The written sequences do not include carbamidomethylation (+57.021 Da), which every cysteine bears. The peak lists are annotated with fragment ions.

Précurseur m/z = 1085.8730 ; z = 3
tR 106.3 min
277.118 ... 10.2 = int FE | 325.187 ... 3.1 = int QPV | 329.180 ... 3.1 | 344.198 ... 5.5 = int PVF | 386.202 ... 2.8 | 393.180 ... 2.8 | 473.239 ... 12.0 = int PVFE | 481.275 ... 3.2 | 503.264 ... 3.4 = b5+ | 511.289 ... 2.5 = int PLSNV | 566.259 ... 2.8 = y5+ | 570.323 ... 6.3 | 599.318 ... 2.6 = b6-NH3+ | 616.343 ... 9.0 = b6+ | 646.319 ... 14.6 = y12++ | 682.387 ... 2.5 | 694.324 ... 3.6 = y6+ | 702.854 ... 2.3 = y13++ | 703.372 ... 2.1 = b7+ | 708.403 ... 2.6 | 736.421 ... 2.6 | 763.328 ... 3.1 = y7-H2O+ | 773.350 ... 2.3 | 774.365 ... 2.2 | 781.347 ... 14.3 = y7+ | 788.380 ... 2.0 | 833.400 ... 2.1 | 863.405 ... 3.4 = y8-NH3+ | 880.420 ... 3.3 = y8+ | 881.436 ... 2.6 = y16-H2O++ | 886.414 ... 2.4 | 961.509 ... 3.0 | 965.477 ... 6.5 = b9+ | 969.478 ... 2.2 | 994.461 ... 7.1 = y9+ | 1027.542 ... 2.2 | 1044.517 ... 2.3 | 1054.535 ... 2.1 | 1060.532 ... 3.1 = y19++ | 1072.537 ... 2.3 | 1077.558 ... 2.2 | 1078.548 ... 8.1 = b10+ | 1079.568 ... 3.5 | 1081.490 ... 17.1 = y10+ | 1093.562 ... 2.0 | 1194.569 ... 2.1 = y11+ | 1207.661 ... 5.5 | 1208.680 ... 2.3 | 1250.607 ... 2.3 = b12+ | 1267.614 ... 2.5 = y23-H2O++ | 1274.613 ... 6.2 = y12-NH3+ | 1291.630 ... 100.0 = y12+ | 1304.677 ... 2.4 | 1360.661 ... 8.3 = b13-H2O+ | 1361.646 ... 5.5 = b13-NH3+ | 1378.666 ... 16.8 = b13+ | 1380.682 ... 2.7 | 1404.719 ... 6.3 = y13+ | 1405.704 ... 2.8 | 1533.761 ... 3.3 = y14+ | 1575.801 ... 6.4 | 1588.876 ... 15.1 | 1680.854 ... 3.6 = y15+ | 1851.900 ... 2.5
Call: FGGQLLSFDIGDQPVFEIPLSNVSQCTTGK selected as M+1 (90%)
PTMs: only the fixed ones; Calculated mass: 3253.5965 Da; Bonds covered: 19 of 29; Protein match: FACT complex subunit SSRP1 (SSRP1, Q08945); Organism: Homo sapiens; Precursor neutral mass: 3254.597 Da (M+1 peak); Stretches of unproven order: F1-L5, F8-D9, P14-V15, C26-K30

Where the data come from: The material is from Homo sapiens. Recorded for this sample: material: lung tissue; clinical group: lung adenocarcinoma tumor; method: nanoLC-MS/MS, Q Exactive Plus, data-dependent, label-free. Enzyme: trypsin. Fragment ions were generated by HCD.